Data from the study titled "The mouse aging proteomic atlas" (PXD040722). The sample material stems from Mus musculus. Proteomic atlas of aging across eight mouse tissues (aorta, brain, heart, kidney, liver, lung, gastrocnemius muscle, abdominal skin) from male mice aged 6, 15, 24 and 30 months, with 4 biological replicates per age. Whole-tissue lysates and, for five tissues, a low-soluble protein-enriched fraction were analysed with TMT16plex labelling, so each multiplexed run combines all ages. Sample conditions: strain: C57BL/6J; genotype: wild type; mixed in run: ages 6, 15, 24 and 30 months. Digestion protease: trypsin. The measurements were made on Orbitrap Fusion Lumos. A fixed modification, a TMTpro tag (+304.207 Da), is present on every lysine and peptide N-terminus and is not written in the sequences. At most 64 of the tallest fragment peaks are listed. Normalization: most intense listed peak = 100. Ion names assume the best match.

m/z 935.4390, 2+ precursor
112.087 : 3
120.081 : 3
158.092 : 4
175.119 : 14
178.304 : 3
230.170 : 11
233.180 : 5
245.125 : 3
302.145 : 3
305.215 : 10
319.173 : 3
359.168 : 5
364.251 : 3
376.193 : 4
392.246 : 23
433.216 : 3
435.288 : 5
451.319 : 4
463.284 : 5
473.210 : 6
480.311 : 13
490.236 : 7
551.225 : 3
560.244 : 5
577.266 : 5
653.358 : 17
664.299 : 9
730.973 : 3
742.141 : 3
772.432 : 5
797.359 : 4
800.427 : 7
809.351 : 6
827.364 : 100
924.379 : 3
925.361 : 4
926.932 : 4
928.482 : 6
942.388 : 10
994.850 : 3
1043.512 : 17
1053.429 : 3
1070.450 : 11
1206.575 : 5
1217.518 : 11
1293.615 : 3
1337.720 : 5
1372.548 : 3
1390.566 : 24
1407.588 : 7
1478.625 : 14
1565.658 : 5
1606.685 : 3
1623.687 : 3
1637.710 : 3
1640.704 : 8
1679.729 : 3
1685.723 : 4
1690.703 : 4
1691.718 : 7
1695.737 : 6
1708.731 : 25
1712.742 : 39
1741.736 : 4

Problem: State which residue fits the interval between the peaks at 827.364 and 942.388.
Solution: The interval measures 115.024 and matches aspartate (D), residue mass 115.027.

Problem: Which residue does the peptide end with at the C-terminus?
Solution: R = arginine.

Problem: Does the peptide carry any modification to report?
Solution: Modified: yes (oxidation to kynurenine on W3).

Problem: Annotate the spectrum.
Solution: 112.087 = imm R-NH3 | 120.081 = imm F | 158.092 = y1-NH3 | 175.119 = y1 | 245.125 = y2-NH3 | 302.145 = y3-NH3 | 305.215 = whole tag | 319.173 = y3 | 359.168 = y4-NH3 | 364.251 = a1 | 376.193 = y4 | 392.246 = b1 | 433.216 = y5 | 435.288 = a2 | 463.284 = b2 | 473.210 = y6-NH3 | 490.236 = y6 | 560.244 = y7-NH3 | 577.266 = y7 | 653.358 = b3 | 664.299 = y8 | 772.432 = a4 | 800.427 = b4 | 809.351 = y9-H2O | 827.364 = y9 | 924.379 = y10-H2O | 925.361 = y10-NH3 | 926.932 = precursor-NH3++ | 928.482 = b5 | 942.388 = y10 | 1043.512 = b6 | 1053.429 = y11-NH3 | 1070.450 = y11 | 1206.575 = b7 | 1217.518 = y12 | 1293.615 = b8 | 1390.566 = y13-NH3 | 1407.588 = y13 | 1478.625 = y14

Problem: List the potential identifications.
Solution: SAW[+3.9949]FQDYSSGGGGSR
P(correct): 90%
Runners-up: -

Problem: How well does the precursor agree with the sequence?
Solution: With a calculated m/z of 935.4380, the error comes to +1.1 ppm.

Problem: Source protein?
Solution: 182 kDa tankyrase-1-binding protein (Tnks1bp1, P58871), residues 947 to 961.

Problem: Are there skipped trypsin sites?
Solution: Zero missed sites.

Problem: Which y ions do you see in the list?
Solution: y1, y3, y4, y5, y6, y7, y8, y9, y10, y11, y12, y13 and y14.